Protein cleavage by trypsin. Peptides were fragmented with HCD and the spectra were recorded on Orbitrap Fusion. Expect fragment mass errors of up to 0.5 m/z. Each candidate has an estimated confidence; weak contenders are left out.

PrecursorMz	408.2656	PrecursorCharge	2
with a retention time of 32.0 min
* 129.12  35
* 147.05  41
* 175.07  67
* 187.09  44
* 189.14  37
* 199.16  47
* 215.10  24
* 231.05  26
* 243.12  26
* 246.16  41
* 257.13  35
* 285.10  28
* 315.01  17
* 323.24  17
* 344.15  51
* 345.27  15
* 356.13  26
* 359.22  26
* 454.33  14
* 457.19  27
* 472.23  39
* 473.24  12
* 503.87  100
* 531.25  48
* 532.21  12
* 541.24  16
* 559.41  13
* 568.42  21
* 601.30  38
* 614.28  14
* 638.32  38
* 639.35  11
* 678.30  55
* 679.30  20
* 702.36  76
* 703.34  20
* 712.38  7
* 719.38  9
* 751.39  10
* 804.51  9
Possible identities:
  ITEILVK	secure, 99%
PTMs: none
Precursor mass error: +0.3 ppm
Matched intensity: 39%
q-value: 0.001
Neutral mass: 814.517 Da
Residues whose order the peaks leave open: none
Peak identities: {"702.36": "y6", "344.15": "b3", "187.09": "a2", "246.16": "y2", "147.05": "y1", "472.23": "y4", "601.30": "y5", "129.12": "y1-H2O", "457.19": "b4", "359.22": "y3", "215.10": "b2", "703.34": "y6+i", "473.24": "y4+i"}